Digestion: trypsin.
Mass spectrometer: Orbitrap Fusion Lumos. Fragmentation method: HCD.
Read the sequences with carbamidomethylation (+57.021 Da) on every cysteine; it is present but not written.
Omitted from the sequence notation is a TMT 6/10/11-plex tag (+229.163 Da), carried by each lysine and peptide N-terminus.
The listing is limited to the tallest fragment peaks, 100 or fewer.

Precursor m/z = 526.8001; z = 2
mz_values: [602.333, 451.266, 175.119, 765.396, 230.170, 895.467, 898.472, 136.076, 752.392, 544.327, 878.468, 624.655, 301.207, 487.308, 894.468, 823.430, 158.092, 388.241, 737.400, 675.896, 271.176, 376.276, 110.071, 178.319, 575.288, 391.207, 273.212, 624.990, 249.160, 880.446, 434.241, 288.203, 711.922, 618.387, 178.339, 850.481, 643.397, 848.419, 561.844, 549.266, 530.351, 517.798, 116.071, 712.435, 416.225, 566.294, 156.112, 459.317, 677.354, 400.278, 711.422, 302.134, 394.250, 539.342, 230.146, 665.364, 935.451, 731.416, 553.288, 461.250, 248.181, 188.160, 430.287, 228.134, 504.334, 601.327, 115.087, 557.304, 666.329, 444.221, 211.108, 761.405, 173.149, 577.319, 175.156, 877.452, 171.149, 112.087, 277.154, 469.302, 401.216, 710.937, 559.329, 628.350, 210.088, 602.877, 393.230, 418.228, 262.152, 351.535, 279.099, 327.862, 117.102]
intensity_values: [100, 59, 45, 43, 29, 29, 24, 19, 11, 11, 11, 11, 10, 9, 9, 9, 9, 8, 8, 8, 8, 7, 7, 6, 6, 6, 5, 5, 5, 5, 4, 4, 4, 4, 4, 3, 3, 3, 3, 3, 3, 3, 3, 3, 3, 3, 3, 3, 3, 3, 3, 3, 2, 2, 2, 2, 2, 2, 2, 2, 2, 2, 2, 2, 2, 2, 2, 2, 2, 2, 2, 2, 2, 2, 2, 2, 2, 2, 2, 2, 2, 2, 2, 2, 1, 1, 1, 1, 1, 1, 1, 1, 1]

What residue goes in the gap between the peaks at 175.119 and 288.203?
The interval measures 113.084 and matches leucine or isoleucine (L/I), residue mass 113.084.

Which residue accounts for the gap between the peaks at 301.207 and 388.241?
The gap comes to 87.034. The residue that fits is serine (S), residue mass 87.032.

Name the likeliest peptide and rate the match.
ASVDYIR
Confidence: 0.99
Other candidates: none

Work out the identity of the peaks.
112.087 imm(R-NH3) | 136.076 imm(Y) | 158.092 y1-NH3 | 175.119 y1 | 230.170 whole tag | 249.160 YI-CO internal | 271.176 y2-NH3 | 273.212 a1 | 277.154 YI internal | 279.099 DY internal | 288.203 y2 | 301.207 b1 | 302.134 SVD internal | 388.241 b2 | 434.241 y3-NH3 | 451.266 y3 | 459.317 a3 | 469.302 b3-H2O | 487.308 b3 | 517.798 parent-H2O++ | 549.266 y4-NH3 | 566.294 y4 | 602.333 b4 | 665.364 y5 | 737.400 a5 | 752.392 y6 | 765.396 b5

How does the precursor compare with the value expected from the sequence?
The mass error is -0.8 ppm, as the calculated m/z is 526.8005.